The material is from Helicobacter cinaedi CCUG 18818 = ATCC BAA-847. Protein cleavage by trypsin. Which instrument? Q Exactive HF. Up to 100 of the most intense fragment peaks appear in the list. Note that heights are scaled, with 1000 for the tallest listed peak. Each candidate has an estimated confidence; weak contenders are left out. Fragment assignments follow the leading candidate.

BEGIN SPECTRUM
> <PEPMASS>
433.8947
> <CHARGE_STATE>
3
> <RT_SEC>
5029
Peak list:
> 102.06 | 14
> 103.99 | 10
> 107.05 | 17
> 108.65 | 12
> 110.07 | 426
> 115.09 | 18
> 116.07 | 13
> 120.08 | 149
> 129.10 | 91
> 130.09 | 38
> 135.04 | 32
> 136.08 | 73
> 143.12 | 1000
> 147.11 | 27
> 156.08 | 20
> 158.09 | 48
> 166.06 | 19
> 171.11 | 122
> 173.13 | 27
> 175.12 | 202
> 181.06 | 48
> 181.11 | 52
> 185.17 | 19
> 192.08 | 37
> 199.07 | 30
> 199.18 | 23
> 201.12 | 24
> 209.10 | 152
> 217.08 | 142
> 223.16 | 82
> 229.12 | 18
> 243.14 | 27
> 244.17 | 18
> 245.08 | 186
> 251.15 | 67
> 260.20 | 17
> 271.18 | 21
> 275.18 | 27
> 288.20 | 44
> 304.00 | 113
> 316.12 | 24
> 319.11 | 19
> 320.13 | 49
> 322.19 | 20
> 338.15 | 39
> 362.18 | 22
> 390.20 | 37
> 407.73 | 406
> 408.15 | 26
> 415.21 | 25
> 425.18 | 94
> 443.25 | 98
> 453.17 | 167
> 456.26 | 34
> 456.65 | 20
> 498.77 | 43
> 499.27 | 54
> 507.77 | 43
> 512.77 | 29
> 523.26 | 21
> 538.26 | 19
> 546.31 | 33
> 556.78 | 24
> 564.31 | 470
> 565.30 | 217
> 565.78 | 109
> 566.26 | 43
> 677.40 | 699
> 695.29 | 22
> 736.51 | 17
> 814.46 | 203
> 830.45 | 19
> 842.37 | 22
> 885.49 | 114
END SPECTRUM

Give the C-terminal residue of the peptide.
R (arginine).

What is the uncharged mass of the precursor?
It comes to 1298.662 Da, via (m/z − 1.00728) × 3.

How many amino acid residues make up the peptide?
Residue count: 11.

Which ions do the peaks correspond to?
- imm E, 102.06
- imm H, 110.07
- imm F, 120.08
- a2, 143.12
- y1-NH3, 158.09
- b2, 171.11
- y1, 175.12
- internal AH-CO, 181.11
- internal LD-CO, 201.12
- internal AH, 209.10
- internal DE-CO, 217.08
- internal HI-CO, 223.16
- internal LD, 229.12
- internal IE, 243.14
- internal DE, 245.08
- internal HI, 251.15
- y2-NH3, 271.18
- y2, 288.20
- internal EAH-H2O, 320.13
- internal AHI, 322.19
- internal EAH, 338.15
- internal IEF, 390.20
- y6²⁺, 407.73
- y7²⁺, 443.25
- internal DEAH, 453.17
- y8-H2O²⁺, 498.77
- y8-H2O²⁺ 13C, 499.27
- y8²⁺, 507.77
- y4-H2O, 546.31
- y4, 564.31
- y5, 677.40
- y6, 814.46
- y7, 885.49

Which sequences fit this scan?
GLDEAHIEFLR (confidence 99%)

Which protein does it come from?
Phospho-2-dehydro-3-deoxyheptonate aldolase (aroF, A0AAI8QHH7), residues 270 to 280 (shared; other genes: 1).

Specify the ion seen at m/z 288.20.
m/z 288.20: y2, the last 2 residues (LR), charge 1+.